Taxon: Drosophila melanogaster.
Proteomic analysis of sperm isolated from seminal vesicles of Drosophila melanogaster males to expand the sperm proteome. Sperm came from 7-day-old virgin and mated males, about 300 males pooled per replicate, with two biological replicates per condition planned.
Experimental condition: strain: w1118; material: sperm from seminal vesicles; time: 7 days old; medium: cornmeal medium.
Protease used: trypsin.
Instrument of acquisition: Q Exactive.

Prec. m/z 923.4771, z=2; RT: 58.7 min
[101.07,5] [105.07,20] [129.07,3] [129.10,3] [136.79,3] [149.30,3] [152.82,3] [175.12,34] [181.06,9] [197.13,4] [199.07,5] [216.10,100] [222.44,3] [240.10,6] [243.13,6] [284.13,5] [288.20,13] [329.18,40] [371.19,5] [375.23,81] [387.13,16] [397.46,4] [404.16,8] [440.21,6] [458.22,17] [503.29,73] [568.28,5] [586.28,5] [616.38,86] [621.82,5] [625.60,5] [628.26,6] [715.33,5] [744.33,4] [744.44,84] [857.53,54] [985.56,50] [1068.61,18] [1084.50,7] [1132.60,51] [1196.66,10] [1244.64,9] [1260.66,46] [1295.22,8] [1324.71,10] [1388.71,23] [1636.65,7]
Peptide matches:
#1 SQLEQQM(ox)QLQLQSLR, probability 0.99
PTMs: oxidation on M7 | Elemental formula: C76H132N24O27S | Precursor error: -1.0 ppm | Intensity explained: 85% | Bonds covered: 13 of 14 | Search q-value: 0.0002 | From protein: Accessory gland protein Acp36DE (Acp36DE, Q9V3R1) | Location: 395-409 | Protein's organism: Drosophila melanogaster | Measured neutral mass: 1844.940 Da | Order taken from the database: S1-Q2
Assignments: 175.12: y1, 288.20: y2, 375.23: y3, 503.29: y4, 616.38: y5, 744.44: y6, 857.53: y7, 985.56: y8, 1132.60: y9, 1260.66: y10, 1388.71: y11, 216.10: b2, 329.18: b3, 458.22: b4, 586.28: b5, 1068.61: y9-CH4SO, 621.82: y10-H2O 2+, 199.07: b2-NH3, 440.21: b4-H2O, 568.28: b5-H2O, 1084.50: b9-H2O, 243.13: internal LE, 371.19: internal QLE, 404.16: internal QQM(ox), 101.07: imm(Q)